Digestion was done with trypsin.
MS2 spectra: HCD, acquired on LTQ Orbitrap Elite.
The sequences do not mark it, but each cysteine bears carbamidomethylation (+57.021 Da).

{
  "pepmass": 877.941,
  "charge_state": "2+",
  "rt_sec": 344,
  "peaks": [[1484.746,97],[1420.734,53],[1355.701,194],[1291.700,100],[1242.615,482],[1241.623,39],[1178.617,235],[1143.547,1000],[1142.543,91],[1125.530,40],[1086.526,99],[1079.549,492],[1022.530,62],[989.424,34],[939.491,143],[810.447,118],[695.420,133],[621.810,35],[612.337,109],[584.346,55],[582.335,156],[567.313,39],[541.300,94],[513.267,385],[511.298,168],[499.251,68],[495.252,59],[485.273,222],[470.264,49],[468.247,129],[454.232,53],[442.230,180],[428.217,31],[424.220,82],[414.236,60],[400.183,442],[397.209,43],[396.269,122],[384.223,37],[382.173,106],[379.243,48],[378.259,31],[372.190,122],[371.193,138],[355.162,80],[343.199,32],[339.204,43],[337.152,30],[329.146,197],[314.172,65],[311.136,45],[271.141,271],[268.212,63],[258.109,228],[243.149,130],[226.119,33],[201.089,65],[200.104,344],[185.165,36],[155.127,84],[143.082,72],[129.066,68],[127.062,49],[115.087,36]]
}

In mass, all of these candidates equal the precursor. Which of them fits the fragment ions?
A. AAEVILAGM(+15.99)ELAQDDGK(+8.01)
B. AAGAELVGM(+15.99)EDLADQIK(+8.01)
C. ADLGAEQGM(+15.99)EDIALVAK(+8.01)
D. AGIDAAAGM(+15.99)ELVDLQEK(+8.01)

B, peptide AAGAELVGM(+15.99)EDLADQIK(+8.01).

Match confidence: 99%
Ion assignments: 115.087 [a2+], 129.066 [internal AG], 143.082 [b2+], 155.127 [y1+], 200.104 [b3+], 201.089 [internal AE], 258.109 [internal GAE], 268.212 [y2+], 271.141 [b4+], 314.172 [internal AEL], 329.146 [internal AGAE], 371.193 [internal GAEL], 372.190 [a5+], 378.259 [y3-H2O+], 379.243 [y3-NH3+], 382.173 [b5-H2O+], 396.269 [y3+], 400.183 [b5+], 428.217 [internal LADQ], 485.273 [a6+], 495.252 [b6-H2O+], 511.298 [y4+], 513.267 [b6+], 582.335 [y5+], 584.346 [a7+], 612.337 [b7+], 621.810 [y11++], 695.420 [y6+], 810.447 [y7+], 939.491 [y8+], 1022.530 [y9-CH4SO+], 1079.549 [y10-CH4SO+], 1086.526 [y9+], 1125.530 [y10-H2O+], 1143.547 [y10+], 1178.617 [y11-CH4SO+], 1242.615 [y11+], 1291.700 [y12-CH4SO+], 1355.701 [y12+], 1484.746 [y13+]